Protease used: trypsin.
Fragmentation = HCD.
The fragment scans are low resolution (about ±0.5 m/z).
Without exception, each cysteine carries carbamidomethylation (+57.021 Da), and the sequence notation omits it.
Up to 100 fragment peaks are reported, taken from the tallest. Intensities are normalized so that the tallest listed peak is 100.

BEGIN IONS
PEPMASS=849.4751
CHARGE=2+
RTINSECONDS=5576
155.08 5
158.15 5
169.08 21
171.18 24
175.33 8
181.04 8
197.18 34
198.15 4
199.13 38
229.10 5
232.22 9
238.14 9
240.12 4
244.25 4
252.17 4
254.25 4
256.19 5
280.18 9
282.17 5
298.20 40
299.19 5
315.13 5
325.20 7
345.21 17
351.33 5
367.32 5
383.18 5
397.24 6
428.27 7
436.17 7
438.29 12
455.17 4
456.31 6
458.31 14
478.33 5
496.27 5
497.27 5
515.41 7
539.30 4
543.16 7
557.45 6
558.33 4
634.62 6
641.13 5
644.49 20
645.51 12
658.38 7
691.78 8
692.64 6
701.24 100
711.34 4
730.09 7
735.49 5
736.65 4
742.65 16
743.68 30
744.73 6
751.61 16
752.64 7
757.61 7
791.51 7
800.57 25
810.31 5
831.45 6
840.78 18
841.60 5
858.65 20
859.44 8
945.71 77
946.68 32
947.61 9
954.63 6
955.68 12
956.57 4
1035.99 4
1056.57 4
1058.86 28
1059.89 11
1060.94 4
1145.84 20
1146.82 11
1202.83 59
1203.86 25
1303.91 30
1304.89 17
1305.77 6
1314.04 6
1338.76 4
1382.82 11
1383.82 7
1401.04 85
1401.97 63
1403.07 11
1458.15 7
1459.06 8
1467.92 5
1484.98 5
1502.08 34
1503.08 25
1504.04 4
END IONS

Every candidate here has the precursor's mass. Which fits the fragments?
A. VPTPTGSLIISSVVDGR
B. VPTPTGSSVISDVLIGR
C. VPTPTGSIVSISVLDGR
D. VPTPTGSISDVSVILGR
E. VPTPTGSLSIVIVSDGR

Answer: D, VPTPTGSISDVSVILGR. Series b and y, matched ions: 14 for A, 16 for B, 14 for C, 22 for D and 16 for E.

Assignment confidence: 99%
Interpreted peaks:
| m/z | ion |
|---|---|
| 169.08 | a2 |
| 175.33 | y1 |
| 197.18 | b2 |
| 232.22 | y2 |
| 280.18 | b3-18 |
| 298.20 | b3 |
| 345.21 | y3 |
| 367.32 | a4 |
| 458.31 | y4 |
| 478.33 | b5-18 |
| 557.45 | y5 |
| 644.49 | y6 |
| 701.24 | y14^2+ |
| 735.49 | b8-18 |
| 742.65 | y15-18^2+ |
| 743.68 | y7 |
| 744.73 | y7 M+1 |
| 751.61 | y15^2+ |
| 858.65 | y8 |
| 945.71 | y9 |
| 946.68 | y9 M+1 |
| 955.68 | b10 |
| 956.57 | b10 M+1 |
| 1058.86 | y10 |
| 1059.89 | y10 M+1 |
| 1145.84 | y11 |
| 1146.82 | y11 M+1 |
| 1202.83 | y12 |
| 1203.86 | y12 M+1 |
| 1303.91 | y13 |
| 1304.89 | y13 M+1 |
| 1382.82 | y14-18 |
| 1401.04 | y14 |
| 1401.97 | y14 M+1 |
| 1484.98 | y15-17 |
| 1502.08 | y15 |
| 1503.08 | y15 M+1 |